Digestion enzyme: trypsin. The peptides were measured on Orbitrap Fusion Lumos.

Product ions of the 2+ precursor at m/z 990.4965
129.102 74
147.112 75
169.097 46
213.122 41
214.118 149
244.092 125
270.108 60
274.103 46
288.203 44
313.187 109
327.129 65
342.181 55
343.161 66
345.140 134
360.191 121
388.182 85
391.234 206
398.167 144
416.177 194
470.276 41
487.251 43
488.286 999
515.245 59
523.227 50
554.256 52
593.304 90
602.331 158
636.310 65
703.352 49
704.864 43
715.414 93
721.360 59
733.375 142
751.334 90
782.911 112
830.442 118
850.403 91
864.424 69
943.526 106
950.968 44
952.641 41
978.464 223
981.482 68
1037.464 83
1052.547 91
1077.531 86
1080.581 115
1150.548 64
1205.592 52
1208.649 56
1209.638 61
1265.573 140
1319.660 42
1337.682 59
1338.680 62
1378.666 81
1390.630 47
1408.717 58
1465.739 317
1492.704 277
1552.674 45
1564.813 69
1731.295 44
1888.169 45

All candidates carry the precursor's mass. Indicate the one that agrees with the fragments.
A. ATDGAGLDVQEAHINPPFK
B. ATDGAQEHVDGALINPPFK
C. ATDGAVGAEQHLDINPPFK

C fits best. Matched b and y ions: 13 for A, 12 for B and 24 for C.

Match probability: 0.99
Fragment ions: 129.102 y1-18; 147.112 y1; 244.092 DGA internal; 270.108 b3-18; 274.103 TDG internal; 327.129 b4-18; 342.181 PPF internal; 343.161 DIN internal; 345.140 b4; 388.182 a5; 391.234 y3; 398.167 b5-18; 416.177 b5; 470.276 y4-18; 487.251 a6; 488.286 y4; 515.245 b6; 554.256 b7-18; 602.331 y5; 704.864 y12^2+; 715.414 y6; 733.375 y13^2+; 782.911 y14^2+; 830.442 y7; 943.526 y8; 981.482 precursor-18^2+; 1037.464 b11; 1080.581 y9; 1150.548 b12; 1208.649 y10; 1265.573 b13; 1337.682 y11; 1338.680 y11 isotope; 1378.666 b14; 1408.717 y12; 1465.739 y13; 1492.704 b15; 1564.813 y14